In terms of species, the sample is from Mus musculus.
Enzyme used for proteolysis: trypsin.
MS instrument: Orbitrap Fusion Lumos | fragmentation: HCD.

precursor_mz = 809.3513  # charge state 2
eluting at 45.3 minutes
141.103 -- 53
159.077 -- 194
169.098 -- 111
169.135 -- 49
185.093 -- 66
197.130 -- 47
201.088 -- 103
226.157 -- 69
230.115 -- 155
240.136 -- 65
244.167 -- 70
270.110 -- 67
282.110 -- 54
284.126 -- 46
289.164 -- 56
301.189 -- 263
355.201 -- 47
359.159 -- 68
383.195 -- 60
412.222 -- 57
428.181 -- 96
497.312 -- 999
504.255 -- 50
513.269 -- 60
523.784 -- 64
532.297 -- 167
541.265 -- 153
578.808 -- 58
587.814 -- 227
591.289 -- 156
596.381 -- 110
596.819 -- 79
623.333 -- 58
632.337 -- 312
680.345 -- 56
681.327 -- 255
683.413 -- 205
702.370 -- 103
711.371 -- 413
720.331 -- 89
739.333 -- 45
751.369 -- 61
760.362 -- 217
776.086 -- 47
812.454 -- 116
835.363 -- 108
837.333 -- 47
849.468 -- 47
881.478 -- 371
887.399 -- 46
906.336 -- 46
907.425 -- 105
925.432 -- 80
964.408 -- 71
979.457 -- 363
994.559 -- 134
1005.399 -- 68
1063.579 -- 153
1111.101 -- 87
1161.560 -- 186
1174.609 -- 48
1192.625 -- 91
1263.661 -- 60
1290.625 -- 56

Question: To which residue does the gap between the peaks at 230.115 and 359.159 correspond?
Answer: The separation is 129.044, consistent with glutamate (E) at residue mass 129.043.

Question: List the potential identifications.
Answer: SAAES[Phospho]IS[Phospho]ESVPVGPK - 98%

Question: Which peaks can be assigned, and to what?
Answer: b2 159.08, internal VP-CO 169.14, internal VP 197.13, internal AE 201.09, y2-H2O 226.16, b3 230.12, y2 244.17, y3 301.19, b4 359.16, b5-H3PO4 428.18, y5 497.31, b6-H3PO4 541.27, y6 596.38, y13-H3PO4²⁺ 681.33, y7 683.41, prec-H3PO4²⁺ 760.36, y8 812.45, y9-H3PO4 881.48, y9 979.46, y10-H3PO4 994.56, y11-H3PO4 1161.56

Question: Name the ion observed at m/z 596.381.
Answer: Identity of m/z 596.381: y6 - the last 6 residues (VPVGPK), charge 1+.